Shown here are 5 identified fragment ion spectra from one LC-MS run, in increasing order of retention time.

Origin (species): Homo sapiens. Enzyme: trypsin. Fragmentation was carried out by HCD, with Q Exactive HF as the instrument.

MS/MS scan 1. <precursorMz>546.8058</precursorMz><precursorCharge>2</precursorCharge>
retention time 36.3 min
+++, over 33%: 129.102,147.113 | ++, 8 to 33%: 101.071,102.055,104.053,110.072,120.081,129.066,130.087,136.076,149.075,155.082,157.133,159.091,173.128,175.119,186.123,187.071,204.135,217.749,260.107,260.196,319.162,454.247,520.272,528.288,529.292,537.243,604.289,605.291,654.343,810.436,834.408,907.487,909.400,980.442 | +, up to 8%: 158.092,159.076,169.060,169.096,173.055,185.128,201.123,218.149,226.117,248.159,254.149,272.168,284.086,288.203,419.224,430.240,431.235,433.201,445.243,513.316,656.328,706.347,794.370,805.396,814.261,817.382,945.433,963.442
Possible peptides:
1. GKPGVTFTSAK - 99%
PTMs: none; Theoretical neutral mass: 1091.5975 Da; Precursor mass error: -0.4 ppm; Measured neutral mass: 1091.597 Da; Cleavage: one end was not made by the enzyme
Annotated peaks: {"Imm-F": 120.081, "y1-H2O": 129.102, "y1-NH3": 130.087, "y1": 147.113, "b2-NH3": 169.096, "b2": 186.123, "y2-NH3": 201.123, "y2": 218.149, "internal-PGV": 254.149, "y6-NH3++": 319.162, "y9-H2O++": 445.243, "y9++": 454.247, "y6": 654.343, "y8": 810.436, "y9": 907.487}

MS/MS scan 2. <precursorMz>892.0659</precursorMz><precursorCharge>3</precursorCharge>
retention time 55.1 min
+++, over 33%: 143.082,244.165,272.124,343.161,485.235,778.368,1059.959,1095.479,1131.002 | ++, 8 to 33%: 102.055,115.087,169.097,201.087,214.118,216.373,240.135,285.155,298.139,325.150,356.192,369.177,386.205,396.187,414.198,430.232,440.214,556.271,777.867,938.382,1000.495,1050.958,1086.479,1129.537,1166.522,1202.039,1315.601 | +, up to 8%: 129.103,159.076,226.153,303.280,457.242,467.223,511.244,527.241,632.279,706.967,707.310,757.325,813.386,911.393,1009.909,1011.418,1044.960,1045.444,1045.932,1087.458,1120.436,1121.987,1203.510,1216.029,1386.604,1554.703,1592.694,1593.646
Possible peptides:
1. AAEAAAAPAESAAPAAGEEPSKEEGEPK plus a calcium ion in place of two protons (+37.947 Da), site not determined - 90%
Measured neutral mass: 2673.176 Da
Annotated peaks: {"Imm-E": 102.055, "a2": 115.087, "y1-H2O": 129.103, "b2": 143.082, "internal-SA": 159.076, "internal-AP": 169.097, "internal-AE": 201.087, "internal-AAA": 214.118, "y2-H2O": 226.153, "internal-AAP": 240.135, "y2": 244.165, "b3": 272.124, "internal-AAAA": 285.155, "b4-H2O": 325.150, "b4": 343.161, "a5": 386.205, "b5-H2O": 396.187, "b5": 414.198, "y4": 430.232, "a6": 457.242, "b6-H2O": 467.223, "b6": 485.235, "b7": 556.271, "y15++": 777.867, "y15++ M+1": 778.368, "y16++": 813.386, "y9": 1000.495, "y21-H2O++": 1050.958, "y21++": 1059.959, "y22-H2O++": 1086.479, "y22++": 1095.479, "y23-H2O++": 1121.987, "y10": 1129.537, "y23++": 1131.002, "y24++": 1166.522, "y25++": 1202.039, "y12": 1315.601}

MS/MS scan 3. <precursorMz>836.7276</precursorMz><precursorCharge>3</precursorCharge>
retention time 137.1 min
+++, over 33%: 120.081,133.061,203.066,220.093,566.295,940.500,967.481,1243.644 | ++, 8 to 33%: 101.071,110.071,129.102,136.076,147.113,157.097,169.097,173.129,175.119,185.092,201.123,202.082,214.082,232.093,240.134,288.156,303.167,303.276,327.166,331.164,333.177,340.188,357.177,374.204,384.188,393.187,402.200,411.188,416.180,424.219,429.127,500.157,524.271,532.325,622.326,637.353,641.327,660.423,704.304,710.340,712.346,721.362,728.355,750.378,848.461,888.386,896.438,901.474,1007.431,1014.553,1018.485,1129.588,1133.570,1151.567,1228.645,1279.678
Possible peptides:
1. SSGVAPAASPAAPSPGSSGGGGFFSSLSN - 90%
PTMs: none; Theoretical neutral mass: 2507.1565 Da; Precursor mass error: +1.8 ppm; Measured neutral mass: 2507.161 Da; Cleavage: one end was not made by the enzyme
Annotated peaks: {"Imm-F": 120.081, "y1": 133.061, "y2-H2O": 202.082, "y2-NH3": 203.066, "b3-H2O": 214.082, "y2": 220.093, "b3": 232.093, "internal-APA": 240.134, "internal-SSL": 288.156, "a4": 303.167, "internal-PAAS": 327.166, "b4": 331.164, "y3": 333.177, "a5": 374.204, "b5-H2O": 384.188, "b5": 402.200, "internal-PAASP": 424.219, "b8": 641.327, "b9-H2O": 710.340, "b9": 728.355, "b11": 896.438, "b12": 967.481, "b14-H2O": 1133.570, "b14": 1151.567}

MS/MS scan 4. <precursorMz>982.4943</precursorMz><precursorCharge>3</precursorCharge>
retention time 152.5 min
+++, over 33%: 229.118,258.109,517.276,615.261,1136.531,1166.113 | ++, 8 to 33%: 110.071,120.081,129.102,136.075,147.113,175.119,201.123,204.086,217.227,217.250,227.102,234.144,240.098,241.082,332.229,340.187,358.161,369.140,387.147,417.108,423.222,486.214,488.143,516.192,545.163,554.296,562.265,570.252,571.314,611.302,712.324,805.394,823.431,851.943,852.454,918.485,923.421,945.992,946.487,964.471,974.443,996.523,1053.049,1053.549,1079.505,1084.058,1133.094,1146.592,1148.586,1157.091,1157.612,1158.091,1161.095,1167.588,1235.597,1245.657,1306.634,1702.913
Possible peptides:
1. VEEQEPELTSTPNFVVEVIKN(+0.98)DDGKK - 95%
PTMs: deamidation on N21; Theoretical neutral mass: 2944.4553 Da; Precursor mass error: +1.9 ppm; Measured neutral mass: 2944.461 Da
Annotated peaks: {"Imm-F": 120.081, "y1-H2O": 129.102, "y1": 147.113, "a2": 201.123, "b2": 229.118, "y3": 332.229, "internal-PEL": 340.187, "b3": 358.161, "b4": 486.214, "internal-EEQE": 516.192, "b5": 615.261, "b6": 712.324, "y7": 805.394, "y15++": 851.943, "y8": 918.485, "y17++": 945.992, "y17++ M+1": 946.487, "y18++": 996.523, "y19++": 1053.049, "y19++ M+1": 1053.549, "y10": 1146.592, "y21-H2O++": 1157.091, "y21-NH3++": 1157.612, "y21++": 1166.113, "y11": 1245.657, "y15": 1702.913}

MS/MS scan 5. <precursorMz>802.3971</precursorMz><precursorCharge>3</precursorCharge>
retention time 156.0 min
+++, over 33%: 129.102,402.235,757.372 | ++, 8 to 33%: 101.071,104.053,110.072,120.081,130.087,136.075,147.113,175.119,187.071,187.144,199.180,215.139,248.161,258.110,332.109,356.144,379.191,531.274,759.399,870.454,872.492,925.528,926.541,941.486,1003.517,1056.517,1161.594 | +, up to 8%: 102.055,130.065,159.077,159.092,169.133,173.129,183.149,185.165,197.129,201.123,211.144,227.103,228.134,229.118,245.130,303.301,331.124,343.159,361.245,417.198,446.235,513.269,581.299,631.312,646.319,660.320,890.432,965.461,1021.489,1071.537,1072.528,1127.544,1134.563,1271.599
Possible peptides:
1. IKN(+0.98)GMTLLMMGSADALPEEPSAK - 90%
PTMs: deamidation on N3; Theoretical neutral mass: 2404.1688 Da; Precursor mass error: +0.3 ppm; Measured neutral mass: 2404.169 Da
Annotated peaks: {"Imm-E": 102.055, "Imm-M": 104.053, "y1-H2O": 129.102, "y1-NH3": 130.087, "y1": 147.113, "internal-SA": 159.077, "internal-LP-CO": 183.149, "internal-AD": 187.071, "internal-TL-CO": 187.144, "internal-TL-H2O": 197.129, "y2-NH3": 201.123, "internal-LP": 211.144, "internal-TL": 215.139, "internal-PE": 227.103, "internal-LM": 245.130, "internal-GSAD": 331.124, "internal-PEE": 356.144, "y7++": 379.191, "y4": 402.235, "y5-H2O": 513.269, "y5": 531.274, "b12-NH3++": 631.312, "b6": 646.319, "y6": 660.320, "y7": 757.372, "b7": 759.399, "y8": 870.454, "b8": 872.492, "y9": 941.486, "b9": 1003.517, "y10": 1056.517, "y11": 1127.544, "b10": 1134.563, "y13": 1271.599}